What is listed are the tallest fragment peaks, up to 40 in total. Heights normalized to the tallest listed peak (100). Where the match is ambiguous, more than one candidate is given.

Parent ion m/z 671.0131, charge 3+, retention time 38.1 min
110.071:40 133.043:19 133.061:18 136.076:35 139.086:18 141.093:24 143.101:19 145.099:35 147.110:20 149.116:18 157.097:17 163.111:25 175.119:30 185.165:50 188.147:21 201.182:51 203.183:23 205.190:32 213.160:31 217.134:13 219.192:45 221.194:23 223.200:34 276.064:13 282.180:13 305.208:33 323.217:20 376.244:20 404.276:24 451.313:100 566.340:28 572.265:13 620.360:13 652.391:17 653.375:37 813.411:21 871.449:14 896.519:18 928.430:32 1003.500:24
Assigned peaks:
  451.313 y1 +K(+304.21)
  566.340 y2 +D
  653.375 y3 +S
  813.411 y4 +C(+57.02)
  928.430 y5 +D
  213.160 b2 +LV
  871.449 b8
  282.180 b3-H2O
  185.165 a2
  133.043 Imm-C(cam)
Call: LVSLSEQNLVDC(+57.02)SDK(+304.21), secure, 99%
PTMs: carbamidomethylation on C12 and an iTRAQ 8-plex tag on K15
Calculated monoisotopic mass: 2010.0246 Da
Intensity explained: 32%
Backbone bonds with an ion: 7 of 14
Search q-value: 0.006
Measured neutral mass: 2010.017 Da
Order taken from the database: L1-V2, S3-N8, L9-V10

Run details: The sample comes from Penaeus vannamei. The sample: material: hepatopancreas; treatment: white spot syndrome virus infection; time: 12 h post infection. The digesting enzyme was trypsin. Source instrument: Q Exactive HF.